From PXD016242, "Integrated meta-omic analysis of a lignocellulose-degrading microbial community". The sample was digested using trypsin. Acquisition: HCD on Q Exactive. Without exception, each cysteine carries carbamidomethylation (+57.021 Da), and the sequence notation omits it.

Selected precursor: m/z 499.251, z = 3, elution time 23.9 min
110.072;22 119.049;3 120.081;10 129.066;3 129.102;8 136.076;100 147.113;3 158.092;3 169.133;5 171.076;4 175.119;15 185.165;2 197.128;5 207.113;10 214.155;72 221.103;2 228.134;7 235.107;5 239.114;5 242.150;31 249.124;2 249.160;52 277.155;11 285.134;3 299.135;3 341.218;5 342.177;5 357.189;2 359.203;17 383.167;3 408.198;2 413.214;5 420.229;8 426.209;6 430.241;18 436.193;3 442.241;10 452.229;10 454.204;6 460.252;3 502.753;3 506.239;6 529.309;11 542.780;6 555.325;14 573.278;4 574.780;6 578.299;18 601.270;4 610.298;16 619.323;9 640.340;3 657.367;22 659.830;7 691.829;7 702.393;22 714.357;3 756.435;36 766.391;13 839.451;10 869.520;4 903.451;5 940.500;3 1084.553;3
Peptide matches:
1) IYAGSTHFLM(ox)PSR (confidence 0.99)
Matched intensity: 62%
Backbone bonds with an ion: 10 of 12
Protein's organism: Coprothermobacter proteolyticus
Precursor neutral mass: 1494.731 Da
Residues whose order the peaks leave open: G4-S5, P11-S12
Interpreted peaks: 136.08 [immonium Y]; 249.16 [a2]; 110.07 [immonium H]; 702.39 [y6-CH4SO]; 578.30 [y11-CH4SO²⁺]; 359.20 [y3]; 610.30 [y11²⁺]; 175.12 [y1]; 555.33 [y5-CH4SO]; 766.39 [y6]; 277.16 [b2]; 452.23 [y7²⁺]; 442.24 [y4-CH4SO]; 120.08 [immonium F]; 207.11 [YA-CO internal]; 839.45 [y7-CH4SO]; 619.32 [y5]; 420.23 [y7-CH4SO²⁺]; 659.83 [y12-CH4SO²⁺]; 691.83 [y12²⁺]; 542.78 [y10-CH4SO²⁺]; 574.78 [y10²⁺]; 506.24 [y4]; 239.11 [TH internal]; 903.45 [y7]; 342.18 [y3-NH3]; 235.11 [YA internal]; 285.13 [HF internal]; 502.75 [y8²⁺]; 1084.55 [y10-CH4SO]; 158.09 [y1-NH3]; 129.07 [AG internal]; 383.17 [GSTH internal]; 940.50 [y8-CH4SO]; 408.20 [FLM(ox) internal]; 221.10 [TH-H2O internal]